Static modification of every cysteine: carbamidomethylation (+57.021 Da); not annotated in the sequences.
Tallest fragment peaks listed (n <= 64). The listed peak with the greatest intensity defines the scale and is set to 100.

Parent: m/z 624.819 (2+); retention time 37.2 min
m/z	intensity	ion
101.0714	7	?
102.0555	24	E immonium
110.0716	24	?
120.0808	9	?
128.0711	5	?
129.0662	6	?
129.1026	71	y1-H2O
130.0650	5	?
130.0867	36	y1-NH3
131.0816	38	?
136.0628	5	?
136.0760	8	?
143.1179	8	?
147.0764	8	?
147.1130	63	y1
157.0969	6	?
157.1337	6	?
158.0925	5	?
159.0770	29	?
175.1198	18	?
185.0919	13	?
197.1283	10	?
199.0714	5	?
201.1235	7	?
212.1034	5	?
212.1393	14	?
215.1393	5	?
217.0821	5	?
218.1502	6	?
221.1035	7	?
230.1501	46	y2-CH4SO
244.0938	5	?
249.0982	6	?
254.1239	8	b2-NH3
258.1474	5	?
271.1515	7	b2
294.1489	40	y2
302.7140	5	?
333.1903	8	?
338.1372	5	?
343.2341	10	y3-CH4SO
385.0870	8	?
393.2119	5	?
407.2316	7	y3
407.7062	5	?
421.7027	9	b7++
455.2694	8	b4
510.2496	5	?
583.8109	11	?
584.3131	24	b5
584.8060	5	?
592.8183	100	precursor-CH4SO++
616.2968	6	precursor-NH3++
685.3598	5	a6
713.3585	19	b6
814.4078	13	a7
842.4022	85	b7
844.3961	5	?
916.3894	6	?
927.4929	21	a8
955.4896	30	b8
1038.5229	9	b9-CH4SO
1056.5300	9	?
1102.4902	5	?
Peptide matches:
* NRALEEEIM(+15.99)K, 99%
Modifications: oxidation on M9; Molecular formula: C51H89N15O19S; Calculated mass: 1247.6180 Da; Bond coverage: 7 of 9; Protein match: NADH dehydrogenase [ubiquinone] 1 alpha subcomplex subunit 13 (ndua-13, O44955); Taxon: Caenorhabditis elegans; Neutral mass: 1247.623 Da; Stretches of unproven order: N1-R2, A3-L4

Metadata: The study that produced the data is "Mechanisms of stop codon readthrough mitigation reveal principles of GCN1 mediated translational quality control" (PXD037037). Species in the dataset: Caenorhabditis elegans and Homo sapiens. enzyme=trypsin. MS2 spectra: HCD, acquired on Q Exactive HF.